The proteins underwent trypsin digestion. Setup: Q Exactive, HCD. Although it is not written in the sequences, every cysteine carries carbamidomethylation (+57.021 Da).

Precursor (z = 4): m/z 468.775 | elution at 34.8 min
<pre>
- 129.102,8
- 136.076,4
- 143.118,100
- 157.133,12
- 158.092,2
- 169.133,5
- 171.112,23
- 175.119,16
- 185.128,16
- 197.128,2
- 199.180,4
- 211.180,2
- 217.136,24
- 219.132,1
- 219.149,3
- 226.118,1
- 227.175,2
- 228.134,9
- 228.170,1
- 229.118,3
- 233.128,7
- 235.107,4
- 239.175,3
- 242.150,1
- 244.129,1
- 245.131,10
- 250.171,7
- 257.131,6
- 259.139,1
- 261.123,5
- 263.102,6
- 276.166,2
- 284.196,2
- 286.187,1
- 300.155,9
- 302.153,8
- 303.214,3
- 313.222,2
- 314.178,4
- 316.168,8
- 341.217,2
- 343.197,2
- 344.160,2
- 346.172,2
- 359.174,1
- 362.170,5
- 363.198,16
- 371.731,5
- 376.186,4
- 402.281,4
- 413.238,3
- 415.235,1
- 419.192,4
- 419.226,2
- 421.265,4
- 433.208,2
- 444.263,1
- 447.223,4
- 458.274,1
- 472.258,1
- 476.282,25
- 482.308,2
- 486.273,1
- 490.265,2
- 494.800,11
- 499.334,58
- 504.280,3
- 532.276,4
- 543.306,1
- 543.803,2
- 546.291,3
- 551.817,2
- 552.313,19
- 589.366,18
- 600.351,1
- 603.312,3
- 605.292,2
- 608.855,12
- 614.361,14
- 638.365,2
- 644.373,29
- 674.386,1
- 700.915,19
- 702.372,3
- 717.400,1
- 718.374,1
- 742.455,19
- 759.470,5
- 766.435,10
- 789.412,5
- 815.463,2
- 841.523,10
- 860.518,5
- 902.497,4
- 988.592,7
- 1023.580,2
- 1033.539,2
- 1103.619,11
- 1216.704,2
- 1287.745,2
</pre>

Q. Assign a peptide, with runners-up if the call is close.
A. GIGLMLAIDFVKDPVKR
Probability: 0.99
Also possible: none close

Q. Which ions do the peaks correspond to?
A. 143.118 [a2]; 158.092 [y1-NH3]; 169.133 [internal PV-CO]; 171.112 [b2]; 175.119 [y1]; 197.128 [internal PV]; 217.136 [internal LM-CO]; 228.134 [b3]; 228.170 [internal VK]; 229.118 [internal ID]; 235.107 [internal DF-CO]; 244.129 [internal KD]; 245.131 [internal LM]; 250.171 [y4++]; 263.102 [internal DF]; 286.187 [y2-NH3]; 300.155 [internal AID]; 302.153 [internal GLM]; 303.214 [y2]; 313.222 [a4]; 316.168 [internal MLA]; 341.217 [b4]; 343.197 [internal VKD]; 362.170 [internal DFV]; 371.731 [y6++]; 376.186 [internal IDF]; 402.281 [y3]; 413.238 [internal LAID]; 415.235 [internal IGLM]; 421.265 [y7++]; 444.263 [a5]; 447.223 [internal AIDF]; 472.258 [b5]; 482.308 [y4-NH3]; 490.265 [internal DFVK]; 494.800 [y8++]; 499.334 [y4]; 543.306 [y9-H2O++]; 543.803 [y9-NH3++]; 552.313 [y9++]; 608.855 [y10++]; 614.361 [y5]; 638.365 [b7-H2O]; 644.373 [y11++]; 700.915 [y12++]; 742.455 [y6]; 766.435 [y13++]; 841.523 [y7]; 988.592 [y8]; 1103.619 [y9]; 1216.704 [y10]; 1287.745 [y11]
Apparently also in the isolation window: IAVPYTGIILSTR [z=3] - 185.128 [b2]; 276.166 [y2]; 284.196 [b3]; 363.198 [y3]; 476.282 [y4]; 589.366 [y5]; 759.470 [y7]; 815.463 [b8]; 860.518 [y8]; 1023.580 [y9]